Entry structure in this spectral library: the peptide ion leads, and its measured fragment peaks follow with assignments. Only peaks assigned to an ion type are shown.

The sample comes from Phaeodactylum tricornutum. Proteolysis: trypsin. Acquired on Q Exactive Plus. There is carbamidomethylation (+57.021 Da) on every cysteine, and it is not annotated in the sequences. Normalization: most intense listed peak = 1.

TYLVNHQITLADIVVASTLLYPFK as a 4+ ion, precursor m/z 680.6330
187.143(0.059) int. IT-CO
199.179(0.068) int. LL-CO
201.122(0.205) int. DI-CO
215.139(0.109) int. IT
217.132(0.113) int. PF-CO
227.175(0.090) int. LL
229.117(0.060) int. DI
237.122(0.822) a2
242.149(0.065) int. QI
245.127(0.122) int. PF
265.117(0.299) b2
277.156(0.060) y2-NH3
294.180(0.103) y2
300.155(0.111) int. LAD
391.232(1.000) y3
401.201(0.190) int. TLAD
535.784(0.063) b9++
554.296(0.437) y4
583.316(0.063) b10-H2O++
592.318(0.121) b10++
627.846(0.081) b11++
685.359(0.267) b12++
780.460(0.125) y6
968.544(0.201) y8
969.515(0.293) b8
1021.559(0.067) y9-H2O
1039.580(0.246) y9
1070.561(0.124) b9
1369.711(0.306) b12
1370.710(0.338) b12 iso1
ID confidence: 99%

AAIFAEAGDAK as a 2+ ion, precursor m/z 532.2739
115.086(0.096) a2
120.080(1.000) immonium F
129.102(0.331) y1-H2O
130.086(0.086) y1-NH3
143.081(0.112) b2
147.112(0.124) y1
200.138(0.038) y2-H2O
201.122(0.060) y2-NH3
218.149(0.140) y2
244.091(0.052) int. AGD
256.164(0.120) b3
272.124(0.037) int. AEA
333.175(0.042) y3
348.155(0.030) int. FAE
390.197(0.073) y4
461.233(0.132) y5
590.275(0.127) y6
661.312(0.317) y7
808.379(0.355) y8
921.467(0.054) y9
ID confidence: 99%

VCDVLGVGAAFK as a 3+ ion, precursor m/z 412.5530
86.097(1.000) immonium L/I
101.071(0.092) int. GA-CO
120.081(0.377) immonium F
129.066(0.085) int. GA
129.102(0.427) y1-H2O
130.086(0.117) y1-NH3
133.043(0.030) immonium C(cam)
143.117(0.023) int. LG-CO
147.112(0.267) y1
157.096(0.055) int. GV
171.112(0.016) int. LG
183.113(0.021) y3++
185.164(0.024) int. VL-CO
200.102(0.226) int. GAA
213.159(0.024) int. VL
232.111(0.024) a2
260.106(0.145) b2
270.180(0.035) int. VLG
276.064(0.173) int. CD
276.169(0.026) y2-H2O
294.180(0.248) y2
347.135(0.021) a3
365.218(0.160) y3
375.131(0.415) b3
436.254(0.063) y4
446.205(0.079) a4
474.201(0.103) b4
488.215(0.017) int. CDVL
493.275(0.405) y5
592.342(0.027) y6
616.310(0.019) a6
644.309(0.030) b6
649.361(0.101) y7
ID confidence: 99%

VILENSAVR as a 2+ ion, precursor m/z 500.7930
72.081(0.409) immonium V
84.045(0.049) immonium E-H2O
86.097(1.000) immonium L/I
87.055(0.027) immonium N
102.055(0.034) immonium E
112.087(0.014) immonium R-NH3
158.092(0.019) y1-NH3
159.076(0.013) int. SA
175.118(0.148) y1
185.164(0.804) a2
199.179(0.052) int. IL-CO
202.081(0.013) int. NS
213.158(0.293) b2
215.138(0.076) int. LE-CO
227.174(0.023) int. IL
243.132(0.052) int. LE
257.159(0.022) y2-NH3
273.117(0.016) int. NSA
274.185(0.019) y2
326.241(0.012) b3
328.196(0.010) y3-NH3
345.222(0.021) y3
432.254(0.050) y4
529.272(0.024) y5-NH3
546.296(0.214) y5
657.323(0.026) y6-H2O
675.337(0.244) y6
770.408(0.018) y7-H2O
771.393(0.026) y7-NH3
788.420(0.607) y7
901.505(0.046) y8
ID confidence: 99%